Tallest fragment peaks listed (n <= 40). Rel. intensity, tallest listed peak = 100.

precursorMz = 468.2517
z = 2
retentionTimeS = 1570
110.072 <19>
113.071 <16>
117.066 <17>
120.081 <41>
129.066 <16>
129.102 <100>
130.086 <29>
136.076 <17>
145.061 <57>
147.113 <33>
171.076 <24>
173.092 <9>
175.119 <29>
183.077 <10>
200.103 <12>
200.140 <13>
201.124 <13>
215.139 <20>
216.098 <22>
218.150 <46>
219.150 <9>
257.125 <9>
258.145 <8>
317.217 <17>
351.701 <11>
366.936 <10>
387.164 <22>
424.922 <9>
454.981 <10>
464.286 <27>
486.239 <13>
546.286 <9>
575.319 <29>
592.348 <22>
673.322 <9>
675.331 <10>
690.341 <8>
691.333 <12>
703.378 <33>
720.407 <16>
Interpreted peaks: 147.113 y(1) +K, 218.150 y(2) +A, 317.217 y(3) +V, 464.286 y(4) +F, 592.348 y(5) +Q, 720.407 y(6) +Q, 145.061 b(2) +SG, 216.098 b(3) +A, 129.102 y(1)-H2O, 130.086 y(1)-NH3, 200.140 y(2)-H2O, 201.124 y(2)-NH3, 575.319 y(5)-NH3, 703.378 y(6)-NH3, 117.066 a(2), 129.066 internal GA, 200.103 internal AQ, 257.125 internal QQ, 120.081 imm(F)
Candidate peptides:
1. SGAQQFVAK [0.99]
Calculated monoisotopic mass: 934.4872 Da | Error: +1.7 ppm | Backbone bonds with an ion: 7 of 8 | Source protein: Transcriptional adapter 1 (TADA1, Q96BN2) | Species: Homo sapiens

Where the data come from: The sample was sourced from Homo sapiens. Fragmentation | HCD.